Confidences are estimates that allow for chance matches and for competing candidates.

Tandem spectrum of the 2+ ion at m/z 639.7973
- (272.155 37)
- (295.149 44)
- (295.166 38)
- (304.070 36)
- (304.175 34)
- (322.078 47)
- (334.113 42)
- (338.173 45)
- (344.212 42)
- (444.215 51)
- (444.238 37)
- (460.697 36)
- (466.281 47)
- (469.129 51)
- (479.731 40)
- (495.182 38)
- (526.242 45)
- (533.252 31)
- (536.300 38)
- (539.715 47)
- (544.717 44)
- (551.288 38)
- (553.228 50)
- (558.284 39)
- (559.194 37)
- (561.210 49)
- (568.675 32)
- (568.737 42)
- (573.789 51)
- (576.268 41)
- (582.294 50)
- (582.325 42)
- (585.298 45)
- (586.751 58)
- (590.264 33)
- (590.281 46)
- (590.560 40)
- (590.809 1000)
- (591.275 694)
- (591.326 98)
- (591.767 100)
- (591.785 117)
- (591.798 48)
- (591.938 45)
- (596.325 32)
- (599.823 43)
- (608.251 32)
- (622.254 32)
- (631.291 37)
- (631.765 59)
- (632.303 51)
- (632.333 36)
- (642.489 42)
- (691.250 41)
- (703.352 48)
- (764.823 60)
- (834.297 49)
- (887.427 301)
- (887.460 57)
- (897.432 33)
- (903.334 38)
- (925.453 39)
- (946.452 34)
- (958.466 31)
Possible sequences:
#1 RQLS(ph)EEPSPR	low
#2 RQLSEEPS(ph)PR	very low
Peak labels, assuming the first:
- (272.155 37) [?]
- (295.149 44) [?]
- (295.166 38) [?]
- (304.070 36) [?]
- (304.175 34) [?]
- (322.078 47) [?]
- (334.113 42) [?]
- (338.173 45) [?]
- (344.212 42) [?]
- (444.215 51) [?]
- (444.238 37) [?]
- (460.697 36) [b7++]
- (466.281 47) [?]
- (469.129 51) [?]
- (479.731 40) [?]
- (495.182 38) [?]
- (526.242 45) [?]
- (533.252 31) [?]
- (536.300 38) [?]
- (539.715 47) [?]
- (544.717 44) [?]
- (551.288 38) [?]
- (553.228 50) [y9-NH3++]
- (558.284 39) [?]
- (559.194 37) [?]
- (561.210 49) [?]
- (568.675 32) [?]
- (568.737 42) [?]
- (573.789 51) [?]
- (576.268 41) [?]
- (582.294 50) [?]
- (582.325 42) [?]
- (585.298 45) [y5]
- (586.751 58) [?]
- (590.264 33) [?]
- (590.281 46) [?]
- (590.560 40) [?]
- (590.809 1000) [p-H3PO4++]
- (591.275 694) [?]
- (591.326 98) [?]
- (591.767 100) [?]
- (591.785 117) [?]
- (591.798 48) [?]
- (591.938 45) [?]
- (596.325 32) [b5-H3PO4]
- (599.823 43) [?]
- (608.251 32) [?]
- (622.254 32) [?]
- (631.291 37) [p-NH3++]
- (631.765 59) [?]
- (632.303 51) [?]
- (632.333 36) [?]
- (642.489 42) [?]
- (691.250 41) [?]
- (703.352 48) [?]
- (764.823 60) [?]
- (834.297 49) [?]
- (887.427 301) [?]
- (887.460 57) [?]
- (897.432 33) [?]
- (903.334 38) [?]
- (925.453 39) [?]
- (946.452 34) [?]
- (958.466 31) [?]

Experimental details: The sample analysed here came from Homo sapiens. Conditions of this sample: strain: HEK293T; material: cell lysate; extract: TiO2 phosphopeptide enrichment. enzyme=trypsin.